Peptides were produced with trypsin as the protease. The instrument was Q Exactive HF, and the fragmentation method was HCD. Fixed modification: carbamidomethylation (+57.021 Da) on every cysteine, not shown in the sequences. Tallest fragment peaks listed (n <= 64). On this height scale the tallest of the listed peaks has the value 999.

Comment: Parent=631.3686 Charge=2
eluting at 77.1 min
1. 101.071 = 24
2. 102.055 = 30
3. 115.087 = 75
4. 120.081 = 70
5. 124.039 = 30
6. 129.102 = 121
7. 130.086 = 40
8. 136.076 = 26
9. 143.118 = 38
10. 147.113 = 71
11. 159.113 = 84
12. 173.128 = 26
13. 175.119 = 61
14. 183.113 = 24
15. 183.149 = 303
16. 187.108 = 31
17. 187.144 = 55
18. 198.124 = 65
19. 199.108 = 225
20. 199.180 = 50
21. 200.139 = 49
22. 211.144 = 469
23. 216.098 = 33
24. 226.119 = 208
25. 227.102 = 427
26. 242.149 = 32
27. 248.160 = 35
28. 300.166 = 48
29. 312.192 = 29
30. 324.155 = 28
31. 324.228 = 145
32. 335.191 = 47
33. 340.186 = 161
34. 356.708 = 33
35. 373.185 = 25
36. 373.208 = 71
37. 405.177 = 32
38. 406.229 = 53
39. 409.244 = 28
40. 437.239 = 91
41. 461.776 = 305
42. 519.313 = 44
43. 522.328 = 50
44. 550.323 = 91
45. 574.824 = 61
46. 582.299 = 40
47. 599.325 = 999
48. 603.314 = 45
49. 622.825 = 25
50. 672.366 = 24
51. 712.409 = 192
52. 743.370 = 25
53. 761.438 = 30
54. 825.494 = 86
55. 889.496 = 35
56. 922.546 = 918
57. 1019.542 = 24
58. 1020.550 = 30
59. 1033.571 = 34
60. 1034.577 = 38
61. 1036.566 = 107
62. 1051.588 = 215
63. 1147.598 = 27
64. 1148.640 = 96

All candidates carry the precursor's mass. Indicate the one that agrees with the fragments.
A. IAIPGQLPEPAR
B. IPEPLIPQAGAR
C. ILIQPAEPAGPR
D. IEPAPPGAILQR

(B)
Matched b and y fragment ions: 3 for A, 15 for B, 3 for C and 6 for D.

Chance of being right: 0.99
Fragment ions: 101.07 (immonium Q); 102.06 (immonium E); 175.12 (y(1)+); 183.15 (a(2)+); 198.12 (int PQ-CO); 199.11 (int PE-CO); 211.14 (b(2)+); 226.12 (int PQ); 227.10 (int PE); 300.17 (y(6)++); 312.19 (a(3)+); 324.16 (int PEP); 324.23 (int PLI); 340.19 (b(3)+); 356.71 (y(7)++); 409.24 (a(4)+); 437.24 (b(4)+); 461.78 (y(9)++); 522.33 (a(5)+); 550.32 (b(5)+); 574.82 (y(11)++); 582.30 (y(6)-NH3+); 599.33 (y(6)+); 712.41 (y(7)+); 825.49 (y(8)+); 922.55 (y(9)+); 1033.57 (y(10)-H2O+); 1034.58 (y(10)-H2O+ 13C); 1051.59 (y(10)+); 1148.64 (y(11)+)